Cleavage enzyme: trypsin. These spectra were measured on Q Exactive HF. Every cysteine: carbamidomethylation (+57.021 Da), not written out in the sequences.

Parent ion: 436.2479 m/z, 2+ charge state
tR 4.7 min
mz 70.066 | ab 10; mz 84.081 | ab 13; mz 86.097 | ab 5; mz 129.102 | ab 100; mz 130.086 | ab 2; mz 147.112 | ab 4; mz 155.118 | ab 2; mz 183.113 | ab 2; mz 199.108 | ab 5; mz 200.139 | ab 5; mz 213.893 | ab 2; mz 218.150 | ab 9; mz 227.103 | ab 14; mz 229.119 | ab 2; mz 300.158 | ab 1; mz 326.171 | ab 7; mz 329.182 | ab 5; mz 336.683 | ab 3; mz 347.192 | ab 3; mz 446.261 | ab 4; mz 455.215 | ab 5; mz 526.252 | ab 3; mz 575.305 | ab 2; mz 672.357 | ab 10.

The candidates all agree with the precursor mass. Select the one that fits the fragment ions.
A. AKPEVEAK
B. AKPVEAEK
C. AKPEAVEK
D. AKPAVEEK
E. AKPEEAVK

A, sequence AKPEVEAK. Matched b and y ions: 8 for A, 6 for B, 6 for C, 5 for D and 6 for E.

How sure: 99%
Labelled peaks: {"129.102": "y1-H2O", "84.081": "imm. K-NH3", "70.066": "imm. P", "672.357": "y6", "218.150": "y2", "326.171": "PEV internal", "455.215": "PEVE internal", "329.182": "y3-H2O", "200.139": "b2", "446.261": "y4", "147.112": "y1", "336.683": "y6^2+", "347.192": "y3", "526.252": "PEVEA internal", "130.086": "y1-NH3", "183.113": "b2-NH3", "575.305": "y5", "300.158": "VEA internal"}